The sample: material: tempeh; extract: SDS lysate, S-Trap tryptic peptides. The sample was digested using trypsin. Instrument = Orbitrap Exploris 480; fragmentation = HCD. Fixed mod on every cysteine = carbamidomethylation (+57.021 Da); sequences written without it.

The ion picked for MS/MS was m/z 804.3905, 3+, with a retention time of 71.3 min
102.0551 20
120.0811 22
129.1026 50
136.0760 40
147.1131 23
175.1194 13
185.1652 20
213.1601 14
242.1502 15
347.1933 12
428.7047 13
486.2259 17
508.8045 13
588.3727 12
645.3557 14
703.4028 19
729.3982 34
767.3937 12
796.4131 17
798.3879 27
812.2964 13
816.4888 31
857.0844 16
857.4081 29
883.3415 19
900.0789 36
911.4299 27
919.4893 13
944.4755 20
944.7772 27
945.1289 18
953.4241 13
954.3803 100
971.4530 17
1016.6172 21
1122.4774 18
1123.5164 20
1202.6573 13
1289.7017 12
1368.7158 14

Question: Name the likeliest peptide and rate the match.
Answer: (ac)-ADESEHTAAPASGESLLDKIAEK
Confidence: firm
Not ruled out: n/a

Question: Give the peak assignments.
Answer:
b9: 954.3803
y1-H2O: 129.1026
y14++: 729.3982
y7: 816.4888
prec-H2O+++: 798.3879
y1: 147.1131
y9: 1016.6172
E immonium: 102.0551
b8: 883.3415
y6: 703.4028
b11: 1122.4774
y12++: 645.3557
y9++: 508.8045
y18++: 919.4893
y11: 1202.6573
b7: 812.2964
y3: 347.1933
y12: 1289.7017
y5: 588.3727

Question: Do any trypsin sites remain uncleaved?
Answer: 1, located after K19.